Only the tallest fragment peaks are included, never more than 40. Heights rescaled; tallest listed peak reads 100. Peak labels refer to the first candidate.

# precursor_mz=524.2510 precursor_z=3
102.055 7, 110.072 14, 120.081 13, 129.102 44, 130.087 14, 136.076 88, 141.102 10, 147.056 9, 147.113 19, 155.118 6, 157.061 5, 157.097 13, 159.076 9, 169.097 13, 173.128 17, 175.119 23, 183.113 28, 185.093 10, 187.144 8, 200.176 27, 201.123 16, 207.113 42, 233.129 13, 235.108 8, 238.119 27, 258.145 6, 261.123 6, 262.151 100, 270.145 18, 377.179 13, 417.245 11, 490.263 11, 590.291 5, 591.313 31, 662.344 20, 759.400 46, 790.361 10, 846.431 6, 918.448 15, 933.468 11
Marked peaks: Y immonium at 136.08, a2 at 207.11, y1 at 175.12, y7 at 918.45, y3 at 417.25, y6 at 790.36, b2 at 235.11, E immonium at 102.06
Match: AYGTPYKEEDIER (high)
Mods: none
Precursor error: +0.0 ppm
Intensity explained: 26%
Bond coverage: 5 of 12
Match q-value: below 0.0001
Protein match: Coproporphyrin III ferrochelatase (cpfC, P32396)
Location: 12-24
Stretches of unproven order: A1-Y2, G3-Y6, E8-D10, I11-E12

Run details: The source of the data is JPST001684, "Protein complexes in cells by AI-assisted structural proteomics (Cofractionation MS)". Origin (species): Bacillus subtilis subsp. subtilis str. 168. Sample details: strain: 168. The peptides result from digestion with trypsin. Mass spectrometer used: Q Exactive.